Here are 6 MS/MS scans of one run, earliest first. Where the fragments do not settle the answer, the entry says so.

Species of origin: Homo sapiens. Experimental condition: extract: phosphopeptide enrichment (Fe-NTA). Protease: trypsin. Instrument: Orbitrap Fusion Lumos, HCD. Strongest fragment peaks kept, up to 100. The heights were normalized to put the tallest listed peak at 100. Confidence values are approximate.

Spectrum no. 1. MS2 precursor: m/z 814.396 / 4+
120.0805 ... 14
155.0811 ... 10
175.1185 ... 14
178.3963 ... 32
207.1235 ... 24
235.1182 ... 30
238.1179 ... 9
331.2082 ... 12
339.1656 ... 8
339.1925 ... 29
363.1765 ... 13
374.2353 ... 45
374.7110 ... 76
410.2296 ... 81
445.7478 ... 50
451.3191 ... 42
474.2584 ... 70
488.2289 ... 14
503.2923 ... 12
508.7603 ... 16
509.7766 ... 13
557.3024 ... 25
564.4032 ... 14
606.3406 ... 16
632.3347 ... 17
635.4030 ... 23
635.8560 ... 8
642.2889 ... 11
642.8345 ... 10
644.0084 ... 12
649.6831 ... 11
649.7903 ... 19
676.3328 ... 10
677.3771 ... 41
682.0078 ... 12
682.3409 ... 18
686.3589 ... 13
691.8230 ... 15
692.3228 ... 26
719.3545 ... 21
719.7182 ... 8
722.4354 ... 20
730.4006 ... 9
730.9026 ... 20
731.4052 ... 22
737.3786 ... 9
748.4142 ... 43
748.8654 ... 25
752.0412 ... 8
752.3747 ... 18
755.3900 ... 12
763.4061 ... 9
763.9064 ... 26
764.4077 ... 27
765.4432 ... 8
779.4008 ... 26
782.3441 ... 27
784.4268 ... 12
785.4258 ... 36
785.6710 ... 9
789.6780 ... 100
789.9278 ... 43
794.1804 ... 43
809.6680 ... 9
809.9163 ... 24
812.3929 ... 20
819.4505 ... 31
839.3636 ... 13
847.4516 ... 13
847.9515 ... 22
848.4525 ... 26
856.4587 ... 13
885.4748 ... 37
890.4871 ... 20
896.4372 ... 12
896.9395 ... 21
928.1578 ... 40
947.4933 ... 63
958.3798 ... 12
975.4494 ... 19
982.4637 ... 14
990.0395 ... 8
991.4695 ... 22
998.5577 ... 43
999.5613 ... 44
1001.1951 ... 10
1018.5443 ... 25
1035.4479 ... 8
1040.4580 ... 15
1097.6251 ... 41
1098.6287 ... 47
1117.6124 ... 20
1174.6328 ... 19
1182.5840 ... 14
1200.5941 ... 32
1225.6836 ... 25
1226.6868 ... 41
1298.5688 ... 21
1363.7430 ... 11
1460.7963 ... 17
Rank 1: [TMTpro]-ETAAAAAGAVGPPGSWGAEPSS[Phospho]PAFEQLSR as its M+1 isotope, highly likely, 95%
Annotation: 120.0805 imm F; 175.1185 y_1; 339.1656 internal-PPGS; 503.2923 y_4; 508.7603 y_9-H3PO4^2; 606.3406 b_3; 632.3347 y_5; 649.7903 y_11^2; 677.3771 b_4; 730.4006 b_5-H2O; 731.4052 b_5-H2O iso1; 748.4142 b_5; 779.4008 y_6; 819.4505 b_6; 890.4871 b_7; 991.4695 y_19-H3PO4^2; 1018.5443 b_9; 1040.4580 y_19^2; 1117.6124 b_10; 1174.6328 b_11; 1200.5941 y_11-H3PO4; 1298.5688 y_11

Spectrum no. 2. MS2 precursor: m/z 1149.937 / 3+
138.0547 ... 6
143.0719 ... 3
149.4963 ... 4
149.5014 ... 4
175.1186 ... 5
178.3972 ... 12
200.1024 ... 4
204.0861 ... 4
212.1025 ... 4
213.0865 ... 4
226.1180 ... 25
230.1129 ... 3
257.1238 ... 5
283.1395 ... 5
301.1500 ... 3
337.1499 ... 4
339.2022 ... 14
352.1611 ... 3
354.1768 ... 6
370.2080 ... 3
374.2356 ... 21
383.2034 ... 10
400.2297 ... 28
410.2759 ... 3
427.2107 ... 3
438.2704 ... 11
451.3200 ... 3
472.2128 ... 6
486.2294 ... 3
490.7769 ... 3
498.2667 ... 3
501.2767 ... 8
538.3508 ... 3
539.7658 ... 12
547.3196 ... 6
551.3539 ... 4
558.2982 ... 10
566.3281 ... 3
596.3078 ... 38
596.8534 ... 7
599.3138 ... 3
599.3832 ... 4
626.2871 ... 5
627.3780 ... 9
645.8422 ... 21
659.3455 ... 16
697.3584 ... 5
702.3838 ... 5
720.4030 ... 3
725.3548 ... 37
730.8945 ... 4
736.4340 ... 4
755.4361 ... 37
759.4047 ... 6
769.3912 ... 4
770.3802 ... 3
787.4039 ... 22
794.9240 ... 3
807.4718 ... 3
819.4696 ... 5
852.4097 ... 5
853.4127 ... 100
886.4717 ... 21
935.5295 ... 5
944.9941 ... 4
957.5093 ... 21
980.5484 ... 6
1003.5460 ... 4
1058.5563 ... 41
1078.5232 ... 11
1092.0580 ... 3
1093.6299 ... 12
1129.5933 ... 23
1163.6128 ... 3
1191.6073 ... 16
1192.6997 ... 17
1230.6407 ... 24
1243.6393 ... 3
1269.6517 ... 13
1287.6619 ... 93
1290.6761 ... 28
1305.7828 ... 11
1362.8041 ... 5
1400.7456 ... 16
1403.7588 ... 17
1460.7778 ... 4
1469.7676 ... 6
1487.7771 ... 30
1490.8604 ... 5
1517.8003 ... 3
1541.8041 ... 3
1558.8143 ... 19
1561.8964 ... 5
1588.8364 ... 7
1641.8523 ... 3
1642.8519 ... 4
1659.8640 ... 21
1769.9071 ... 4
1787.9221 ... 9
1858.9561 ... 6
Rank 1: [TMTpro]-S[Phospho]PGVQPQLVLGGAAQTASLGTATAVQTGTPQR as its M+1 isotope, almost certain, 99%
Annotation: 175.1186 y_1; 200.1024 internal-AQ; 212.1025 internal-QT-H2O; 226.1180 internal-QP; 230.1129 internal-QT; 257.1238 internal-GGAA; 283.1395 internal-AQT-H2O; 301.1500 internal-AQT; 339.2022 internal-PQL; 354.1768 internal-QPQ; 383.2034 y_3-NH3; 400.2297 y_3; 438.2704 internal-PQLV; 472.2128 b_1; 501.2767 y_4; 551.3539 internal-PQLVL; 558.2982 y_5; 626.2871 b_3; 627.3780 b_4-H3PO4; 659.3455 y_6; 697.3584 a_4; 725.3548 b_4; 755.4361 b_5-H3PO4; 769.3912 y_7-H2O; 770.3802 y_7-NH3; 787.4039 y_7; 853.4127 b_5; 886.4717 y_8; 957.5093 y_9; 980.5484 b_7-H3PO4; 1058.5563 y_10; 1078.5232 b_7; 1093.6299 b_8-H3PO4; 1129.5933 y_11; 1163.6128 a_8; 1191.6073 b_8; 1192.6997 b_9-H3PO4; 1230.6407 y_12; 1269.6517 y_13-H2O; 1287.6619 y_13; 1290.6761 b_9; 1305.7828 b_10-H3PO4; 1362.8041 b_11-H3PO4; 1400.7456 y_14; 1403.7588 b_10; 1460.7778 b_11; 1469.7676 y_15-H2O; 1487.7771 y_15; 1490.8604 b_13-H3PO4; 1517.8003 b_12; 1558.8143 y_16; 1561.8964 b_14-H3PO4; 1588.8364 b_13; 1641.8523 b_14-H2O; 1642.8519 b_14-NH3; 1659.8640 b_14; 1787.9221 b_15; 1858.9561 y_19

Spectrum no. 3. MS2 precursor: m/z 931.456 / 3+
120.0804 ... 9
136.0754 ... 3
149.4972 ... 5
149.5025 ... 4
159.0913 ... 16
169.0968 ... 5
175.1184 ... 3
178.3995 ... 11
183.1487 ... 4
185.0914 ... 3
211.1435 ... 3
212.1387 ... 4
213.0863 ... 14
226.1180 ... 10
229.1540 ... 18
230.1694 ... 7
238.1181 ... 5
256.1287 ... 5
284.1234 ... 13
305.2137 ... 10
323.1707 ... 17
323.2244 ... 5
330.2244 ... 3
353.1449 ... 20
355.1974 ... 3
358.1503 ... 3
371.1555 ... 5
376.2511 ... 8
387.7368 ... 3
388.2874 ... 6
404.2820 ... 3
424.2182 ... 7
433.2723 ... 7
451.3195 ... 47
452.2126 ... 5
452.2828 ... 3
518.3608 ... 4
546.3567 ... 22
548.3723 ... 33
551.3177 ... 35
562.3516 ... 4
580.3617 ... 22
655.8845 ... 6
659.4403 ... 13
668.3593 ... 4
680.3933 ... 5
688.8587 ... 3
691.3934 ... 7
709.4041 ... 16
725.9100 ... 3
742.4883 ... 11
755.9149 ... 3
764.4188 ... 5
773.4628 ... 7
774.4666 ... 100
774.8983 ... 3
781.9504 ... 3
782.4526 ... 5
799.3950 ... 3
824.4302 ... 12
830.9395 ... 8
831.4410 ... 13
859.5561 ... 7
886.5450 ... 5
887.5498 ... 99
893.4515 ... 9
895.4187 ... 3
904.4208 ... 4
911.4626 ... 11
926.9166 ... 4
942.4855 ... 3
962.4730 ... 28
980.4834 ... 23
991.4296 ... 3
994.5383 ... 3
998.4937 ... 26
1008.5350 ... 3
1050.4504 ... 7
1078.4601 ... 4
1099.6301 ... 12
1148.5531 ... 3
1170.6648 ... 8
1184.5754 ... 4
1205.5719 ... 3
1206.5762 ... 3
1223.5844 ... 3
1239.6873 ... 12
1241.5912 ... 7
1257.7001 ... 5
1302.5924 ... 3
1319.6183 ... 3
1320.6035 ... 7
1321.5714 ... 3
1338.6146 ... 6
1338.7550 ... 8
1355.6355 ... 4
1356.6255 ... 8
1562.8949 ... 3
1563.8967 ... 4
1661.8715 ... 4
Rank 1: [TMTpro]-AGLLDLPDASVN[Deamidated]GWS[Phospho]SDEEK[TMTpro], more likely than not, 80% / [TMTpro]-AGLLDLPDAS[Phospho]VNGWSSDEEK[TMTpro] as its M+1 isotope, less likely, 10%
Annotation for the leading candidate: 159.0913 imm W; 183.1487 internal-LP-CO; 185.0914 internal-PD-CO; 211.1435 internal-LP; 213.0863 internal-PD; 284.1234 internal-PDA; 305.2137 cleaved tag; 371.1555 internal-PDAS; 376.2511 b_1; 433.2723 b_2; 451.3195 y_1; 518.3608 a_3; 546.3567 b_3; 562.3516 y_2-H2O; 580.3617 y_2; 659.4403 b_4; 691.3934 y_3-H2O; 709.4041 y_3; 774.4666 b_5; 824.4302 y_4; 859.5561 a_6; 887.5498 b_6; 893.4515 y_5-H2O; 904.4208 y_14-H3PO4^2; 911.4626 y_5; 980.4834 y_6-H3PO4; 1078.4601 y_6; 1099.6301 b_8; 1170.6648 b_9; 1223.5844 y_8-H3PO4; 1239.6873 b_10-H2O; 1257.7001 b_10; 1321.5714 y_8; 1338.6146 y_9-H3PO4; 1338.7550 b_11-H2O

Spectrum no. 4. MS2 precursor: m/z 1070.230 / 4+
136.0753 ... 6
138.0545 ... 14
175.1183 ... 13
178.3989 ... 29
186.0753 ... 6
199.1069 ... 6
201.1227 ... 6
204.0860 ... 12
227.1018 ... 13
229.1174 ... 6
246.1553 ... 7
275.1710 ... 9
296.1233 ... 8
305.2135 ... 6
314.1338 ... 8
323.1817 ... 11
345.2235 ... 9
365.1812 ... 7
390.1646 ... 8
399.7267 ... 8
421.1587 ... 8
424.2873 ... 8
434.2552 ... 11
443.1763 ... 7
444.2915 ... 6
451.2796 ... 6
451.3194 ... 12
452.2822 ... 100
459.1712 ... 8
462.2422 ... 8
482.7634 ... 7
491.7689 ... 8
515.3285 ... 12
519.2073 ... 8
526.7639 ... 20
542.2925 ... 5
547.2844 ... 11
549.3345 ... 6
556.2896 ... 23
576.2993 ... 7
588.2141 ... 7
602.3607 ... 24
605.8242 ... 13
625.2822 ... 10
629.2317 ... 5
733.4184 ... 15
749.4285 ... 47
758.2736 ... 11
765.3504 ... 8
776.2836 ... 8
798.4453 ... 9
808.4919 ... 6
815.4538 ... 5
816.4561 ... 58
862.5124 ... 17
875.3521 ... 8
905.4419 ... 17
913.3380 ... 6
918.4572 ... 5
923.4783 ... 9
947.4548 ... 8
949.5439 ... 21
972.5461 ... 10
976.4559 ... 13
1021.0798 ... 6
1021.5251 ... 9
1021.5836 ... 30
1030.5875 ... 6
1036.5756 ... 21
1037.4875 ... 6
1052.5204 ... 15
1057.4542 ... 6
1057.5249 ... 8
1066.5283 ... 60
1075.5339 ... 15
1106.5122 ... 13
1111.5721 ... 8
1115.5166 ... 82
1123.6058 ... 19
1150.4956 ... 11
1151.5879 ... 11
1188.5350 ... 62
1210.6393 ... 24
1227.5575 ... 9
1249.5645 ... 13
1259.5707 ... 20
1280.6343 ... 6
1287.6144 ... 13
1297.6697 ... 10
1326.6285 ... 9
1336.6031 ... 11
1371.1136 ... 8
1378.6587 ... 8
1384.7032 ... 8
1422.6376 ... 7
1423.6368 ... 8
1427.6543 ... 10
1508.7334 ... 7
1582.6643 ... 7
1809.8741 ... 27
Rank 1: [TMTpro]-FPPST[Phospho]PSEVLS[Phospho]PTEDPRS[Phospho]PPAC[Carbamidomethyl]SSSSSSLFSAVVAR, highly likely, 85% / [TMTpro]-FPPSTPS[Phospho]EVLS[Phospho]PTEDPRS[Phospho]PPAC[Carbamidomethyl]SSSSSSLFSAVVAR, less likely, 10%
The doubt is over which residue is modified.
Annotation for the leading candidate: 175.1183 y_1; 199.1069 internal-PT; 201.1227 internal-SL; 229.1174 internal-EV; 246.1553 y_2; 296.1233 internal-PSE-H2O; 305.2135 cleaved tag; 314.1338 internal-PSE; 345.2235 y_3; 421.1587 internal-PRS[Phospho]; 424.2873 a_1; 443.1763 internal-PTED; 444.2915 y_4; 452.2822 b_1; 515.3285 y_5; 549.3345 b_2; 602.3607 y_6; 605.8242 y_12^2; 733.4184 b_4; 749.4285 y_7; 816.4561 b_5-H3PO4; 862.5124 y_8; 905.4419 y_18^2; 949.5439 y_9; 1036.5756 y_10; 1066.5283 y_21-H3PO4^2; 1106.5122 y_21-H2O^2; 1115.5166 y_21^2; 1123.6058 y_11; 1210.6393 y_12; 1227.5575 b_8; 1280.6343 y_13-NH3; 1287.6144 y_25-H3PO4^2; 1297.6697 y_13; 1326.6285 b_9; 1336.6031 y_25^2; 1371.1136 y_26-H3PO4^2; 1384.7032 y_14; 1427.6543 y_27-H3PO4^2; 1508.7334 b_11-H3PO4; 1809.8741 y_18

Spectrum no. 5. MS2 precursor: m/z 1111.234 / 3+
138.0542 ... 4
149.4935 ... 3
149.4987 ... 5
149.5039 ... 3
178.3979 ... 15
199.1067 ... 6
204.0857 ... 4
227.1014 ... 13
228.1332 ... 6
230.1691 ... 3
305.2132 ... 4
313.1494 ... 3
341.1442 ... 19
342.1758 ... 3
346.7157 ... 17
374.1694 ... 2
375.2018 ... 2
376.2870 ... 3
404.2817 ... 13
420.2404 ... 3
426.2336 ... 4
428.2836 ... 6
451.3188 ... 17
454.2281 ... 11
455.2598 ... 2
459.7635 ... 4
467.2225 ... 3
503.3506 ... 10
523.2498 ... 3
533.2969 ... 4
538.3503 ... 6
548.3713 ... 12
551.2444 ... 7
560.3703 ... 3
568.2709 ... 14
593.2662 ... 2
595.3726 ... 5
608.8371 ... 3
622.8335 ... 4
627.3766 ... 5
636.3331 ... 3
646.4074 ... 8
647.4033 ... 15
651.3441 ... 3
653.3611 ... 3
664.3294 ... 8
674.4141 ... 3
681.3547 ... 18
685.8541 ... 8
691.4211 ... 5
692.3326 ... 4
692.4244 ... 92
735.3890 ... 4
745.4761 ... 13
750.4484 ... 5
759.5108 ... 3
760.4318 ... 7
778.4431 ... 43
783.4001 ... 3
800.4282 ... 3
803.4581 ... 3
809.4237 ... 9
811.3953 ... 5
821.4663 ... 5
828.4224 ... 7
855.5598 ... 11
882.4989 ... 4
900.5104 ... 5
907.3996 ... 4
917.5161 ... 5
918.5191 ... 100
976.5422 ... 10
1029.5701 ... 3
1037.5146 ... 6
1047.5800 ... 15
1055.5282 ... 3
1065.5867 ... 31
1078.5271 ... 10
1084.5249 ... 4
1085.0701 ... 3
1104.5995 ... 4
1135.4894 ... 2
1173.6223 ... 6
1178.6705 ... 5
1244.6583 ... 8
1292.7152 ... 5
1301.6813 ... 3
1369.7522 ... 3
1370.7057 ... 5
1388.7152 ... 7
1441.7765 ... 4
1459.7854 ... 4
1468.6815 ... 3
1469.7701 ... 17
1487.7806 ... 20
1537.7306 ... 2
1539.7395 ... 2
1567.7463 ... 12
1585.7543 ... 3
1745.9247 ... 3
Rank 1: [TMTpro]-VVGSMPTAGS[Phospho]AGSVPEN[Deamidated]LNLFPEPGSK[TMTpro], more likely than not, 70% / [TMTpro]-VVGSMPTAGS[Phospho]AGSVPENLNLFPEPGSK[TMTpro] as its M+1 isotope, less likely, 15%
The 1 Da shift has two readings: isotope or deamidation.
Annotation for the leading candidate: 199.1067 internal-PT; 227.1014 internal-PE; 228.1332 internal-LN; 305.2132 cleaved tag; 346.7157 y_4^2; 374.1694 internal-FPE; 375.2018 internal-NLF; 376.2870 a_1; 404.2817 b_1; 451.3188 y_1; 459.7635 y_6^2; 503.3506 b_2; 533.2969 y_7^2; 538.3503 y_2; 560.3703 b_3; 595.3726 y_3; 647.4033 b_4; 674.4141 y_4-H2O; 692.4244 y_4; 750.4484 a_5; 760.4318 b_5-H2O; 778.4431 b_5; 803.4581 y_5-H2O; 821.4663 y_5; 900.5104 y_6-H2O; 918.5191 y_6; 976.5422 b_7; 1029.5701 b_8-H2O; 1047.5800 b_8; 1065.5867 y_7; 1104.5995 b_9; 1173.6223 b_10-H3PO4; 1178.6705 y_8; 1244.6583 b_11-H3PO4; 1292.7152 y_9; 1301.6813 b_12-H3PO4; 1388.7152 b_13-H3PO4; 1468.6815 b_13-H2O; 1487.7806 b_14-H3PO4; 1567.7463 b_14-H2O; 1585.7543 b_14

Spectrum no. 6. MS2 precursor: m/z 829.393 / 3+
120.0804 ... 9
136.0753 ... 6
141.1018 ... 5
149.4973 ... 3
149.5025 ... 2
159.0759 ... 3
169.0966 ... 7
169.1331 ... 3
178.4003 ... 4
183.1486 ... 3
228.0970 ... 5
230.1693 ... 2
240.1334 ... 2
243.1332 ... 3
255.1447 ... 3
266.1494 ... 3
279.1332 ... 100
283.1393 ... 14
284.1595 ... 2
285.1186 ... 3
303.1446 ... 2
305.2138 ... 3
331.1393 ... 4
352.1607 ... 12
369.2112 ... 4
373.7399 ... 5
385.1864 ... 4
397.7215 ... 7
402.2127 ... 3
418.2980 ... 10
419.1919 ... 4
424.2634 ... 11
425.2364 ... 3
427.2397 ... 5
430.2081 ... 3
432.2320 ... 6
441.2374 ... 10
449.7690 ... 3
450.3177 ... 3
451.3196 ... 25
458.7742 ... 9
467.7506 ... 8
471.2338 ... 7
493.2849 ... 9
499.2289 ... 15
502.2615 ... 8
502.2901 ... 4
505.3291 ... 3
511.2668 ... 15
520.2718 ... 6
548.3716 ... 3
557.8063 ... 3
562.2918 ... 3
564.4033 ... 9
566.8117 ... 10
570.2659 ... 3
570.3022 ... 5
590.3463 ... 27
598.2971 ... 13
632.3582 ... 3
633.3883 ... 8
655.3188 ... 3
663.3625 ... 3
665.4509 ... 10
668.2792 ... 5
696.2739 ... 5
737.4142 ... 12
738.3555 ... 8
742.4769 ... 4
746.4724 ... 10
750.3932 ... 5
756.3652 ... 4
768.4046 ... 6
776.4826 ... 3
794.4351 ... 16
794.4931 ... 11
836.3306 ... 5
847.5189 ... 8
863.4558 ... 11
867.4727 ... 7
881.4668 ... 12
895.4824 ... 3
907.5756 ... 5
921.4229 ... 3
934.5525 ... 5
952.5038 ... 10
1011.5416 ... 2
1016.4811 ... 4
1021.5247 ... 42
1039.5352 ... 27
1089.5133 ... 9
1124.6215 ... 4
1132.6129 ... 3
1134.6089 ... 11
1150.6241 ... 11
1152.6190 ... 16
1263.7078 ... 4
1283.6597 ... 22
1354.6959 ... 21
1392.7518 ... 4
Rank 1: [TMTpro]-LGDFGSASIMAPANSFVGT[Phospho]PY, more likely than not, 70% / [TMTpro]-LGDFGSASIMAPANS[Phospho]FVGTPY, less likely, 30%
The doubt is over which residue is modified.
Annotation for the leading candidate: 120.0804 imm F; 136.0753 imm Y; 141.1018 internal-AP-CO; 159.0759 internal-SA; 169.0966 internal-AP; 240.1334 internal-APA; 279.1332 y_2; 283.1393 internal-PAN; 305.2138 cleaved tag; 418.2980 b_1; 419.1919 y_4-H3PO4; 590.3463 b_3; 737.4142 b_4; 794.4351 b_5; 863.4558 b_6-H2O; 881.4668 b_6; 952.5038 b_7; 1011.5416 a_8; 1021.5247 b_8-H2O; 1039.5352 b_8; 1124.6215 a_9; 1134.6089 b_9-H2O; 1152.6190 b_9; 1283.6597 b_10; 1354.6959 b_11